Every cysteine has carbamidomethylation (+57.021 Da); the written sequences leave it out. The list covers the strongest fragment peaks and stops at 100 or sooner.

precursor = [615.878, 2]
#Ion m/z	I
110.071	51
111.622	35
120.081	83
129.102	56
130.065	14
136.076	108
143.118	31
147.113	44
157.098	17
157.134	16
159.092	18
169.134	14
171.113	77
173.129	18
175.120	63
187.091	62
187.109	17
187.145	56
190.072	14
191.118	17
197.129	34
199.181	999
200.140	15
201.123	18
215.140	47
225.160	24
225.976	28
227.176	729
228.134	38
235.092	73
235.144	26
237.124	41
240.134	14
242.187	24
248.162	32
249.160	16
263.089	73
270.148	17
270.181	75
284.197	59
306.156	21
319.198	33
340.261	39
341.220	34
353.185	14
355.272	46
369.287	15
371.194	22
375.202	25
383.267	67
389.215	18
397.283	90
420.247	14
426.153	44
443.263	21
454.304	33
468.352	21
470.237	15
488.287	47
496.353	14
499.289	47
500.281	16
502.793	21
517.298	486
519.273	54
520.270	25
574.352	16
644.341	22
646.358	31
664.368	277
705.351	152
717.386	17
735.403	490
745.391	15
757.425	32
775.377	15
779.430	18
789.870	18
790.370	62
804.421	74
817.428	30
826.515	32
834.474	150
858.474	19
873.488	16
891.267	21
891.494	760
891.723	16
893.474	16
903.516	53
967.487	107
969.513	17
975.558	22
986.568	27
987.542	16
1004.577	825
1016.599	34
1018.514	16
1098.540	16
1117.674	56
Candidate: IIIGVAFPTATK
Match probability: 0.99
PTMs: none | Elemental formula: C59H99N13O15 | Calculated mass: 1229.7384 Da | Cleavages seen: 11 of 11 | Measured neutral mass: 1229.741 Da
Assignments: [(120.08, "immonium F"), (129.10, "y1-H2O"), (143.12, "int(IG-CO)"), (147.11, "y1"), (157.10, "int(GV)"), (171.11, "int(IG)"), (199.18, "a2"), (227.18, "b2"), (228.13, "int(GVA)"), (248.16, "y2"), (270.15, "int(PTA)"), (270.18, "int(IGV)"), (284.20, "int(IIG)"), (319.20, "y3"), (340.26, "b3"), (341.22, "int(IGVA)"), (369.29, "a4"), (371.19, "int(PTAT)"), (375.20, "int(GVAF)"), (383.27, "int(IIGV)"), (397.28, "b4"), (420.25, "y4"), (468.35, "a5"), (496.35, "b5"), (499.29, "y5-H2O"), (502.79, "y10++"), (517.30, "y5"), (646.36, "y6-H2O"), (664.37, "y6"), (717.39, "y7-H2O"), (735.40, "y7"), (834.47, "y8"), (873.49, "y9-H2O"), (891.49, "y9"), (986.57, "y10-H2O"), (987.54, "y10-NH3"), (1004.58, "y10"), (1117.67, "y11")]

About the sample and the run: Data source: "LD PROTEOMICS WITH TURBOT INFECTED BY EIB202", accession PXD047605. This sample is of Scophthalmus maximus origin. Sample details: material: liver lipid droplets; time: 48 hours post-injection; treatment: PBS injection (control). The protease here was trypsin. Instrument: Q Exactive HF (fragmentation by HCD).